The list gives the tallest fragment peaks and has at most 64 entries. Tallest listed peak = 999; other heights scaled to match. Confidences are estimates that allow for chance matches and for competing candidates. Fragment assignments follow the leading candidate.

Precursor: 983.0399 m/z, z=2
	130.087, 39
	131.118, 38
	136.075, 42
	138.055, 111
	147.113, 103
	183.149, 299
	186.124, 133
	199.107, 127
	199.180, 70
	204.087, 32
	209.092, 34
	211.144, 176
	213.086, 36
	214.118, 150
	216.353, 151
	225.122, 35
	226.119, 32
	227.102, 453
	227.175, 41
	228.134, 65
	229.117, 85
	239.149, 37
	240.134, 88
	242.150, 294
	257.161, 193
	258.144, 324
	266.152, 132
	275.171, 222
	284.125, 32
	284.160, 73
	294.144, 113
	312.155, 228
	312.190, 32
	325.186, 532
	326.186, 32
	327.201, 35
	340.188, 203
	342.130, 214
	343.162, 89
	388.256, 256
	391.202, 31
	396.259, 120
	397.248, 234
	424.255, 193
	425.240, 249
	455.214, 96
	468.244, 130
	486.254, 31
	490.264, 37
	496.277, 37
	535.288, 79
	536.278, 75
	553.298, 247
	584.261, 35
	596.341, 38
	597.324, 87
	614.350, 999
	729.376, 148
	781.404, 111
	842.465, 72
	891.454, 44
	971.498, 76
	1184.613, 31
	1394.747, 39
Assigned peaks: y1 = 147.11, y2 = 275.17, y3 = 388.26, y5 = 614.35, y6 = 729.38, y7 = 842.47, y8 = 971.50, y8++ = 486.25, y10 = 1184.61, y12 = 1394.75, y1-NH3 = 130.09, y2-H2O = 257.16, y2-NH3 = 258.14, y5-H2O = 596.34, y5-NH3 = 597.32, b3-NH3 = 312.16, b4-H2O = 424.26, b4-NH3 = 425.24, b5-NH3 = 553.30, int PLN = 325.19, int LNV = 327.20, int PEI = 340.19, int DPE = 342.13, int NVE = 343.16, int EIDP = 455.21, int PEIQ = 468.24
Call: QSLLQPLNVEIDPEIQK with an M+1 precursor
Confidence: strong, 85%
Competing matches: something else (very weak, 15%)
Modifications: none
Elemental formula: C87H146N22O29
Monoisotopic mass: 1963.0626 Da
Source protein: Keratin, type II cytoskeletal 1 (KRT1, P04264)
Order taken from the database: Q1-Q5, P6-L7, N8-V9, P13-E14

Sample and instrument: Taxon: Homo sapiens. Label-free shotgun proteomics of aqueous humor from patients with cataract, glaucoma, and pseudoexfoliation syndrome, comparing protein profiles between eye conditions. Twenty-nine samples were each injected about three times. Sample details: material: aqueous humor; method: label-free shotgun LC-MS/MS, Q Exactive. Spectra were acquired by HCD fragmentation.